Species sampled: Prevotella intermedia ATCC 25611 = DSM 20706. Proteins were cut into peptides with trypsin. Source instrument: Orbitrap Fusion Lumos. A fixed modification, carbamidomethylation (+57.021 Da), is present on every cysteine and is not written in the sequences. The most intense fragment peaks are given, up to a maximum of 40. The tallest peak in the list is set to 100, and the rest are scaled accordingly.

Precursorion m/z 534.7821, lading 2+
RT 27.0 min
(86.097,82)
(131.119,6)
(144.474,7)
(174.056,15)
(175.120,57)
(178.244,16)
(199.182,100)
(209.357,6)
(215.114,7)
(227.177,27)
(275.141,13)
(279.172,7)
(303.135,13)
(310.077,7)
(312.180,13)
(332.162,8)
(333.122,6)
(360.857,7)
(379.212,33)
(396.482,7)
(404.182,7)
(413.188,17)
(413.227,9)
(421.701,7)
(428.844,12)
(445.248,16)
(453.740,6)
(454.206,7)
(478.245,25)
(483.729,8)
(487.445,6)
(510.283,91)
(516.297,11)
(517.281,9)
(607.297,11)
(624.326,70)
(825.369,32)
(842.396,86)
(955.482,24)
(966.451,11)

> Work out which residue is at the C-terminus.
Arginine, written R.

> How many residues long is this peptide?
The peptide is 8 residues long.

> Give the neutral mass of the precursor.
In daltons, 1067.550, from (m/z − 1.00728) × 2.

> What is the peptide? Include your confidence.
LLW(diox)NPTHR
Certainty: fairly high, 90%

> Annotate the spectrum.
[(86.097, "imm. L/I"), (175.120, "y1"), (199.182, "a2"), (227.177, "b2"), (312.180, "y2"), (332.162, "int. LW(diox)"), (333.122, "int. W(diox)N"), (413.188, "y6-NH3^2"), (413.227, "y3"), (421.701, "y6^2"), (445.248, "b3"), (478.245, "y7^2"), (510.283, "y4"), (607.297, "y5-NH3"), (624.326, "y5"), (825.369, "y6-NH3"), (842.396, "y6"), (955.482, "y7")]

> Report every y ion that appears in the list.
y1, y2, y3, y4, y5, y6 and y7.